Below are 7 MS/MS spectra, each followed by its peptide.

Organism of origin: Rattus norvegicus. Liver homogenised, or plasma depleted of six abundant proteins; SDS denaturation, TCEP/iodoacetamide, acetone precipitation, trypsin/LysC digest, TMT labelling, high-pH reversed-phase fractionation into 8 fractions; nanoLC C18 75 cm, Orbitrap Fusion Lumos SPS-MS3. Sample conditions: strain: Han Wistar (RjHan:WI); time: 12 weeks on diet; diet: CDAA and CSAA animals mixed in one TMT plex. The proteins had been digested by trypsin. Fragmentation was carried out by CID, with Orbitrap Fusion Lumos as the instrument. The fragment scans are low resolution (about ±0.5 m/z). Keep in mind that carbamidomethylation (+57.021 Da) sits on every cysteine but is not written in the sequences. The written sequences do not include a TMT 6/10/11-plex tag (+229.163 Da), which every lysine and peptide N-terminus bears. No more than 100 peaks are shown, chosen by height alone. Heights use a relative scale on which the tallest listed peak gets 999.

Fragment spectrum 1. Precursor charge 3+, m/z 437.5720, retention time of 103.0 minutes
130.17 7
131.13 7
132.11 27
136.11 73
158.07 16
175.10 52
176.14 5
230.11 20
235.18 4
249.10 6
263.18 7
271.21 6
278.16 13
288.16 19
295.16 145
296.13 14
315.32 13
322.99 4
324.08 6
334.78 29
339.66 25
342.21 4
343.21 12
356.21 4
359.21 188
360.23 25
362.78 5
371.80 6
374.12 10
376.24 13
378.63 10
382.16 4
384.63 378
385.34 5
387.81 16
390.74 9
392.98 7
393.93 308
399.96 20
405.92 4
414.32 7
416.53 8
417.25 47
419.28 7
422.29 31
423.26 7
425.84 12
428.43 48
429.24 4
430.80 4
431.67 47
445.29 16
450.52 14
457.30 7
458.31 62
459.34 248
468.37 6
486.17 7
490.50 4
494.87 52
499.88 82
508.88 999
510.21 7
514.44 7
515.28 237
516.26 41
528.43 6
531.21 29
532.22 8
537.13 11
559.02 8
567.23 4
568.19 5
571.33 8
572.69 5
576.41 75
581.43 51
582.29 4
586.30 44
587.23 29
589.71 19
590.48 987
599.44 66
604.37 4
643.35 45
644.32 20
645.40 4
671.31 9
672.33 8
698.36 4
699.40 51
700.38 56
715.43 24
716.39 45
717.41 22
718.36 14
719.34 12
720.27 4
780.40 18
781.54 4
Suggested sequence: ALNDHHVYL
Est. probability: 0.99
Not ruled out: none found
Formula: C57[13C]4H92N15[15N]O16
Precursor mass error: -3.1 ppm
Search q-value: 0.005
Measured neutral mass: 1309.694 Da
Termini: one end was not made by the enzyme
Order taken from the database: A1-D4
Peak annotations: 132.11 is y1; 295.16 is y2; 531.21 is y4; 334.78 is y5++; 643.35 is b4; 459.34 is b6++; 508.88 is b7++; 590.48 is b8++; 499.88 is b7-H2O++; 393.93 is b8+++ or y3; 136.11 is immonium Y; 532.22 is y4 M+1; 644.32 is b4 M+1

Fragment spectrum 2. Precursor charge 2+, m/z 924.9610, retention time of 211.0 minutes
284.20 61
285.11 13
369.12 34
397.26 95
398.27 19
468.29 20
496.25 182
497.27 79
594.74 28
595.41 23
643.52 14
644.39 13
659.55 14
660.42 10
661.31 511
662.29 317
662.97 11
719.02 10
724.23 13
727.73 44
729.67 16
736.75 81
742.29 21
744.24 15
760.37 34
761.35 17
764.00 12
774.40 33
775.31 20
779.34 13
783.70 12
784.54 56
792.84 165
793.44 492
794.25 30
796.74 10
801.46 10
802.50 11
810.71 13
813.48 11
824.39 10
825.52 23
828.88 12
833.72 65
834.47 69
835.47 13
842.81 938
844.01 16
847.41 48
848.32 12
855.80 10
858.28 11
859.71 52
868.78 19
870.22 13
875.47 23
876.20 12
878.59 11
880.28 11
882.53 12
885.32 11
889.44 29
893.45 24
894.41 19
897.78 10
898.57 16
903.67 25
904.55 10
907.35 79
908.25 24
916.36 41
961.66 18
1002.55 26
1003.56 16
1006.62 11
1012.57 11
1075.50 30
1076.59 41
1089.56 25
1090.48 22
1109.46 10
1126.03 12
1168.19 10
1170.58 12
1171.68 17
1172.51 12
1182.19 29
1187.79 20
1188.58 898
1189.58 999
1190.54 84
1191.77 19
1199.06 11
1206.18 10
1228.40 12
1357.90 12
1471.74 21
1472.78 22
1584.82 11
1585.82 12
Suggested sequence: EGDQTSNNIPADIVF
Est. probability: 0.99
Not ruled out: none found
Formula: C77[13C]4H126N19[15N]O29
Precursor mass error: -1.6 ppm
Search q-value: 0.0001
Measured neutral mass: 1847.907 Da
Termini: one end was not made by the enzyme
Order taken from the database: E1-T5, P10-D12, I13-F15
Peak annotations: 661.31 is y6; 774.40 is y7; 1002.55 is y9; 1089.56 is y10; 760.37 is b5; 847.41 is b6; 1075.50 is b8; 1188.58 is b9; 1471.74 is b12; 1472.78 is y14-H2O; 742.29 is b5-H2O; 761.35 is b5 M+1; 775.31 is y7 M+1; 848.32 is b6 M+1; 1003.56 is y9 M+1; 1090.48 is y10 M+1

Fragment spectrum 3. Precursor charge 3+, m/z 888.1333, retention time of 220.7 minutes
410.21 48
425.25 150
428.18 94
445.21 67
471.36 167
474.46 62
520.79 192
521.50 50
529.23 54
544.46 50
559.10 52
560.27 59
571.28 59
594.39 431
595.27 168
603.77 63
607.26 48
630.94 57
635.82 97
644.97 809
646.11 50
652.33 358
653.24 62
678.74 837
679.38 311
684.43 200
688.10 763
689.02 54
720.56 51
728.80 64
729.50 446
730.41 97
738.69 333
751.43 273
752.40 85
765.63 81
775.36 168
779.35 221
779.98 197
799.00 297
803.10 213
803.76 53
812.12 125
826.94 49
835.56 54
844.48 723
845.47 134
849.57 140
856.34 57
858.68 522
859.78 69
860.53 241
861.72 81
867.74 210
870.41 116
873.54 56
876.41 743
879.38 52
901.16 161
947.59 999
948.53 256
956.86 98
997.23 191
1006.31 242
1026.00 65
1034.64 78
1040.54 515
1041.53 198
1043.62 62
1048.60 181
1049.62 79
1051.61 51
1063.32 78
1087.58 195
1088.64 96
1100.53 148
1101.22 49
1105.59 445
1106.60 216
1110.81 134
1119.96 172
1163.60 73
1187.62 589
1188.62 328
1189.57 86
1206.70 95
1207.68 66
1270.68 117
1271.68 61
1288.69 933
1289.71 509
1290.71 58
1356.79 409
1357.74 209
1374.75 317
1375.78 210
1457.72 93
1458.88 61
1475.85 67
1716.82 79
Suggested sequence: DVDGLDPVFTPATGTPVVGGLSYR
Est. probability: 0.99
Not ruled out: none found
Formula: C117[13C]4H189N28[15N]O38
Precursor mass error: -2.7 ppm
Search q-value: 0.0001
Measured neutral mass: 2661.378 Da
Termini: one end was not made by the enzyme
Order taken from the database: D1-D6, P11-A12, P16-V17, S22-R24
Peak annotations: 425.25 is y3; 652.33 is y6; 751.43 is y7; 947.59 is y9; 474.46 is y9++; 1048.60 is y10; 1105.59 is y11; 1206.70 is y12; 603.77 is y12++; 1374.75 is y14; 688.10 is y14++; 1475.85 is y15; 738.69 is y15++; 812.12 is y16++; 844.48 is b6; 471.36 is b7++; 1040.54 is b8; 520.79 is b8++; 1187.62 is b9; 1288.69 is b10; 644.97 is b10++; 728.80 is b12++; 779.35 is b13++; 858.68 is b15++; 956.86 is b17++; 1006.31 is b18++; 1034.64 is b19++; 1063.32 is b20++; 1119.96 is b21++; 1087.58 is y11-H2O; 803.10 is y16-H2O++; 901.16 is y18-H2O++; 1043.62 is y21-H2O++; 1101.22 is y22-H2O++; 1270.68 is b10-H2O; 799.00 is b14-H2O++; 849.57 is b15-H2O++; 997.23 is b18-H2O++; 653.24 is y6 M+1; 752.40 is y7 M+1; 845.47 is b6 M+1; 948.53 is y9 M+1; 1041.53 is b8 M+1; 1049.62 is y10 M+1; 1088.64 is y11-H2O M+1; 1106.60 is y11 M+1; 1188.62 is b9 M+1; 1207.68 is y12 M+1; 1271.68 is b10-H2O M+1; 1289.71 is b10 M+1; 1375.78 is y14 M+1

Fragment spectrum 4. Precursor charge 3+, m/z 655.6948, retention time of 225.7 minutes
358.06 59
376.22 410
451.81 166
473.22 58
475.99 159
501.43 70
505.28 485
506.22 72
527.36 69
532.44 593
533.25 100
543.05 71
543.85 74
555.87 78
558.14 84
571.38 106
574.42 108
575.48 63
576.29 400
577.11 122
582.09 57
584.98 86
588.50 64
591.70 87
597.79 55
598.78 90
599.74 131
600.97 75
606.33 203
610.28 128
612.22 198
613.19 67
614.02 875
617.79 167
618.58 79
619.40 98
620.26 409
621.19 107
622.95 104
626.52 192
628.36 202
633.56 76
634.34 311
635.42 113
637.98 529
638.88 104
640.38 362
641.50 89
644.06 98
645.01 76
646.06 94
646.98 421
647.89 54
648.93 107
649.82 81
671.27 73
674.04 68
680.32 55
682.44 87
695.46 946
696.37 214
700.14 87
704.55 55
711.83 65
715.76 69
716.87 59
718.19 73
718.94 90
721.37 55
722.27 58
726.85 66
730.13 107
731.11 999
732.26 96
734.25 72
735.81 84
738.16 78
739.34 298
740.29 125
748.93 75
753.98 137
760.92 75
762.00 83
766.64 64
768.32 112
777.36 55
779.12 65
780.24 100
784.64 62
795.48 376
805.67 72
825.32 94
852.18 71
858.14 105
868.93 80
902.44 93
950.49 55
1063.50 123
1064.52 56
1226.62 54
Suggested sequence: FYAPELLYYAEK
Est. probability: 0.90
Not ruled out: none found
Formula: C91[13C]8H143N15[15N]2O24
Precursor mass error: -3.8 ppm
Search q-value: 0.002
Measured neutral mass: 1964.063 Da
Termini: one end was not made by the enzyme
Order taken from the database: F1-L6
Peak annotations: 376.22 is y1; 505.28 is y2; 576.29 is y3; 739.34 is y4; 902.44 is y5; 451.81 is y5++; 950.49 is b6; 475.99 is b6++; 1063.50 is b7; 532.44 is b7++; 1226.62 is b8; 614.02 is b8++; 695.46 is b9++; 731.11 is b10++; 721.37 is y4-H2O; 506.22 is y2 M+1; 577.11 is y3 M+1; 740.29 is y4 M+1; 1064.52 is b7 M+1

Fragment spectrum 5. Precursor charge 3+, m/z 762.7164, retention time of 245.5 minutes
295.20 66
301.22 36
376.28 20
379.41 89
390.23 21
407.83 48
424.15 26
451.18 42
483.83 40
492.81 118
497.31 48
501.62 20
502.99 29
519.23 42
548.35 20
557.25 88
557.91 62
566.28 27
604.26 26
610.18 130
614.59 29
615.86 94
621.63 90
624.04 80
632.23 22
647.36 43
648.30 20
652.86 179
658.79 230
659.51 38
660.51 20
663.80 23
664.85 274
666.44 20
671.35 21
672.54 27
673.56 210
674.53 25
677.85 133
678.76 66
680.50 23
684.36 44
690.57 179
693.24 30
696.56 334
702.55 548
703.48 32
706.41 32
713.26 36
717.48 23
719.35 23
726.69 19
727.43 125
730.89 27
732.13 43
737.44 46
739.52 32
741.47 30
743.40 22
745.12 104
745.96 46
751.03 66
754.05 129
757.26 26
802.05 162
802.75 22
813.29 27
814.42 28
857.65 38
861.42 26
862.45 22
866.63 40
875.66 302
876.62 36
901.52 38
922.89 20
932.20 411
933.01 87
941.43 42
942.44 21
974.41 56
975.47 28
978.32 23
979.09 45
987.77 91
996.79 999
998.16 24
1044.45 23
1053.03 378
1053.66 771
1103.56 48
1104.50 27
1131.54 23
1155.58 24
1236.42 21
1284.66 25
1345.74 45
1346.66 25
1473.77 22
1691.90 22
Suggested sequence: APVIM[+15.9949]GSTEDVQEFLEIY
Est. probability: 0.90
Not ruled out: none found
Formula: C100[13C]4H161N20[15N]O34S
Precursor mass error: -2.9 ppm
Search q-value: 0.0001
Measured neutral mass: 2285.127 Da
Termini: one end was not made by the enzyme
Order taken from the database: P2-V3
Peak annotations: 295.20 is y2; 424.15 is y3; 684.36 is y5; 813.29 is y6; 941.43 is y7; 1155.58 is y9; 1284.66 is y10; 301.22 is b1; 497.31 is b3; 610.18 is b4; 379.41 is b5++; 814.42 is b6; 901.52 is b7; 1131.54 is b9; 566.28 is b9++; 624.04 is b10++; 1345.74 is b11; 673.56 is b11++; 1473.77 is b12; 802.05 is b13++; 875.66 is b14++; 932.20 is b15++; 996.79 is b16++; 1053.03 is b17++; 739.52 is b5-H2O; 557.25 is b9-H2O++; 987.77 is b16-H2O++; 942.44 is y7 M+1; 1346.66 is b11 M+1

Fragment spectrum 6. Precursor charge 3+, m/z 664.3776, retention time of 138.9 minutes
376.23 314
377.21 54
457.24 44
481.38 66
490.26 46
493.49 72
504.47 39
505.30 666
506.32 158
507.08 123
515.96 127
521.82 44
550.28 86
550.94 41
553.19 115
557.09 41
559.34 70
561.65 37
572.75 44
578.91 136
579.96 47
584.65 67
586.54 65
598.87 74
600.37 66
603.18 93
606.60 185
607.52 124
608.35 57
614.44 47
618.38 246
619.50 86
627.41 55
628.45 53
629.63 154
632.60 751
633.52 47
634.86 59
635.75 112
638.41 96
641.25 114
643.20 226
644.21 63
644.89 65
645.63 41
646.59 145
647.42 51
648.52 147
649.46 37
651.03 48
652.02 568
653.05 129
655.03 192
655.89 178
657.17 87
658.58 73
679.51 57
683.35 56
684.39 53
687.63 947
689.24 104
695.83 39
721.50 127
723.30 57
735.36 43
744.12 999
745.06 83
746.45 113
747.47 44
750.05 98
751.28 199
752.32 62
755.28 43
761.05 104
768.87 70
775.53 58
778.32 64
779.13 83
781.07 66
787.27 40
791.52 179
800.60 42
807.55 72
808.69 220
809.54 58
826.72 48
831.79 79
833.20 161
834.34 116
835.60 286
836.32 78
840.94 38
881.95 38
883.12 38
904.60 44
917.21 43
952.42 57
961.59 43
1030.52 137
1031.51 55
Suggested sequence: M[+15.9949]LPTQTISQGAIEK
Est. probability: 0.99
Not ruled out: none found
Formula: C81[13C]8H153N19[15N]2O27S
Precursor mass error: -3.3 ppm
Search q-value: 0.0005
Measured neutral mass: 1990.111 Da
Termini: one end was not made by the enzyme
Order taken from the database: M1-L2, P3-I7, S8-Q9
Peak annotations: 376.23 is y1; 505.30 is y2; 618.38 is y3; 689.24 is y4; 746.45 is y5; 961.59 is y7; 751.28 is y12++; 490.26 is b2; 1030.52 is b7; 515.96 is b7++; 652.02 is b10++; 687.63 is b11++; 744.12 is b12++; 808.69 is b13++; 550.28 is b8-H2O++; 506.32 is y2 M+1; 619.50 is y3 M+1; 747.47 is y5 M+1; 1031.51 is b7 M+1

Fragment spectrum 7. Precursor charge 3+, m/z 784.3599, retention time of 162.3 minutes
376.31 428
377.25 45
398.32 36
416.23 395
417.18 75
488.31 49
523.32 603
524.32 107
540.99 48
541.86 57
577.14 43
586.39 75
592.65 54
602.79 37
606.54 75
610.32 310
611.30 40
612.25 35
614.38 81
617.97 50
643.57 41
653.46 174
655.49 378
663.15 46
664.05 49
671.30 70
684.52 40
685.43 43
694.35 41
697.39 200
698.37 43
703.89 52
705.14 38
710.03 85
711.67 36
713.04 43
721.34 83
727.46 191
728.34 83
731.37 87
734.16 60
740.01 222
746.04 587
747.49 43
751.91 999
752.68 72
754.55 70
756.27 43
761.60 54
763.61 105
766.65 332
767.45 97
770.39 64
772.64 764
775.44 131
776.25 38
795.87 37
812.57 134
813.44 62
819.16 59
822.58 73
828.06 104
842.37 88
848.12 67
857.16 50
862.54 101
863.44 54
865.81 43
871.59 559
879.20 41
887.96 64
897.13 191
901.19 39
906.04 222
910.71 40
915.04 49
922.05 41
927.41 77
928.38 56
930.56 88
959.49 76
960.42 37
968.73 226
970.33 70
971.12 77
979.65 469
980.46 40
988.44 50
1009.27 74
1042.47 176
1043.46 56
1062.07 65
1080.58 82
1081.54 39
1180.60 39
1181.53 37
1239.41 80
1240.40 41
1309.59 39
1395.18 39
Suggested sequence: SVPTIDS[+79.9663]GNEDDDSSFK
Est. probability: 0.95
Not ruled out: none found
Formula: C90[13C]8H154N21[15N]2O41P
Precursor mass error: -1.7 ppm
Measured neutral mass: 2350.058 Da
Order taken from the database: S1-V2, P3-T4, S7-N9
Peak annotations: 376.31 is y1; 523.32 is y2; 610.32 is y3; 697.39 is y4; 927.41 is y6; 1042.47 is y7; 968.73 is y15++; 416.23 is b2; 614.38 is b4; 727.46 is b5; 842.37 is b6; 1180.60 is b9; 1309.59 is b10; 655.49 is b10++; 828.06 is b13++; 871.59 is b14++; 541.86 is b9-H3PO4++; 721.34 is b12-H3PO4++; 862.54 is b14-H2O++; 906.04 is b15-H2O++; 979.65 is b16-H2O++; 812.57 is y5 or y12++; 751.91 is prec-H3PO4+++; 377.25 is y1 M+1; 417.18 is b2 M+1; 524.32 is y2 M+1; 611.30 is y3 M+1; 698.37 is y4 M+1; 728.34 is b5 M+1; 928.38 is y6 M+1; 1043.46 is y7 M+1